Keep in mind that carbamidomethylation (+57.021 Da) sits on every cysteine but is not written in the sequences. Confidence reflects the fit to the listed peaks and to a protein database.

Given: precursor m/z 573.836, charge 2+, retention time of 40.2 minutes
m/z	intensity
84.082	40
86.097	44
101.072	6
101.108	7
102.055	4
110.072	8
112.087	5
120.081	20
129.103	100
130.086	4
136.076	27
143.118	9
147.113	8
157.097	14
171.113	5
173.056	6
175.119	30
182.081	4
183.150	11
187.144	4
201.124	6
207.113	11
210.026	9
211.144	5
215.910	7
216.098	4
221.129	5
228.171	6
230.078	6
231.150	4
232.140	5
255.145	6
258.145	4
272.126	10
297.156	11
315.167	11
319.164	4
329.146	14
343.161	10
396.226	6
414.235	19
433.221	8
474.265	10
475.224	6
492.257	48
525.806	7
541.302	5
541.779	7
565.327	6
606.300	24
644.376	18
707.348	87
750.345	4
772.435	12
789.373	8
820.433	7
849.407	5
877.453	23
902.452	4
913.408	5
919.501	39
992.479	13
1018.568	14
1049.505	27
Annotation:
y_1 +R	175.119
y_4 +GIE	474.265
y_6 +GI	644.376
y_7 +Q	772.435
y_8 +F	919.501
y_9 +V	1018.568
b_2 +KV	228.171
b_2-NH3	211.144
a_1	101.108
parent-NH3²⁺	565.327
immonium K-NH3	84.082
immonium L/I	86.097
immonium Q	101.072
immonium E	102.055
immonium R-NH3	112.087
immonium F	120.081
Peptide candidates: {"KVFQGIGIER": "99%"}
Calculated monoisotopic mass: 1145.6557 Da; Matched intensity: 29%; Bond coverage: 6 of 9; Measured neutral mass: 1145.657 Da; Order not shown by the fragments: G5-I6, G7-E9

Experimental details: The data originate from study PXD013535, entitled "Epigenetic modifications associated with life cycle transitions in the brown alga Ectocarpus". This one is from Ectocarpus siliculosus. Sample conditions: strain: Ec32; material: histones from isolated nuclei; extract: acid-extracted histones, SDS-PAGE gel band, protease digest. Proteolytic enzyme: trypsin. Peptides were fragmented with HCD and the spectra were recorded on Q Exactive HF-X.